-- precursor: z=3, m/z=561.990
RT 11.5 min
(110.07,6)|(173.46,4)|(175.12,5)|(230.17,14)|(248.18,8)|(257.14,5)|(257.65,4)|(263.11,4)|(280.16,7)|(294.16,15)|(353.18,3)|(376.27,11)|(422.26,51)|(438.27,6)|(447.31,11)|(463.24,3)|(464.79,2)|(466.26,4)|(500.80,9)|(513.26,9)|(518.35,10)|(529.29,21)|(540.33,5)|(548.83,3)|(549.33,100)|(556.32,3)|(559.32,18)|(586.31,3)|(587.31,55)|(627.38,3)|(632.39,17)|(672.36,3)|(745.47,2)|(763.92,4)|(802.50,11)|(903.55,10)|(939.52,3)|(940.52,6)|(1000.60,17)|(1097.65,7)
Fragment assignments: 110.07 -> imm. H, 230.17 -> tag ion, 294.16 -> b2(2+), 353.18 -> internal PPTG, 376.27 -> y1, 447.31 -> y2, 466.26 -> internal PPTGI, 500.80 -> y8(2+), 518.35 -> y3, 540.33 -> y9-H2O(2+), 549.33 -> y9(2+), 556.32 -> precursor-NH3(3+), 559.32 -> a2, 587.31 -> b2, 632.39 -> y4, 745.47 -> y5, 802.50 -> y6, 903.55 -> y7, 1000.60 -> y8, 1097.65 -> y9
Potential peptides:
* [+229.1629]-YH[+57.0215]PPTGINAAK[+229.1629] - moderate
Precursor neutral mass: 1682.948 Da

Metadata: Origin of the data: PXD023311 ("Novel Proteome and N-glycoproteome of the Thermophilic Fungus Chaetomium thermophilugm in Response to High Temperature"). The sample was sourced from Thermochaetoides thermophila. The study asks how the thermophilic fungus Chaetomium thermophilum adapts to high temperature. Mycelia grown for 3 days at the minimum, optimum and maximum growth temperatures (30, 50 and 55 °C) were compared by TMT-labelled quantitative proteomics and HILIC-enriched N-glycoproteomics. Experimental condition: strain: CGMCC 3.17990; material: mycelium; medium: CCM medium; time: 3 days growth; temperature: 30, 50 and 55 °C mixed in one TMT set; fraction: 2. Cleavage enzyme: trypsin. These are HCD spectra acquired on Q Exactive Plus.